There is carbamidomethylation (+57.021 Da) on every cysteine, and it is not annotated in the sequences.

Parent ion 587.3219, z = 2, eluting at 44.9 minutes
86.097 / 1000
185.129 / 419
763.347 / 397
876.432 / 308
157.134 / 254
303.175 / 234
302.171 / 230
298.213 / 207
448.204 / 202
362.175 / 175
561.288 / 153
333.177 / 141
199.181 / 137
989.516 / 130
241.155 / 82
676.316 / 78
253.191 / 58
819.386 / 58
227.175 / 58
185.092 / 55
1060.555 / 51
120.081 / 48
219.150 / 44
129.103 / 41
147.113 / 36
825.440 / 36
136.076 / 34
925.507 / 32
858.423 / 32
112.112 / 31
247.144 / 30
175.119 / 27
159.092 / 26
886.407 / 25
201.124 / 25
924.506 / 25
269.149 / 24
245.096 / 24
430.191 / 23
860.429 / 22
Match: LAILSDIN[Deamidated]GEK
P(correct): 99%
Elemental formula: C51H88N12O19 | Theoretical neutral mass: 1172.6289 Da | Precursor mass error: +0.3 ppm | Bonds covered: 9 of 10 | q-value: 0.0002 | Protein match: Slr6044 protein (slr6044, Q6YRW0) | Neutral mass: 1172.629 Da
Marked peaks:
| m/z | ion |
|---|---|
| 86.097 | immonium L/I |
| 129.103 | y1-18 |
| 147.113 | y1 |
| 157.134 | a2 |
| 185.129 | b2 |
| 199.181 | internal-IL-28 |
| 201.124 | internal-LS |
| 227.175 | internal-IL |
| 298.213 | b3 |
| 333.177 | y3 |
| 430.191 | y4-18 |
| 448.204 | y4 |
| 561.288 | y5 |
| 676.316 | y6 |
| 763.347 | y7 |
| 858.423 | y8-18 |
| 876.432 | y8 |
| 989.516 | y9 |
| 1060.555 | y10 |

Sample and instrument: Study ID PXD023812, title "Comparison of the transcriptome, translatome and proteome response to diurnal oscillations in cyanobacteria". Taxon: Synechocystis sp. PCC 6803 substr. GT-I. The sample: strain: PCC 6803 substrain GT-I; material: cells; medium: BG-11; setting: turbidostat photobioreactor, artificial day-night light regime, 7% CO2. Proteolysis was carried out with trypsin. Fragment spectra were generated by HCD and measured on Q Exactive HF.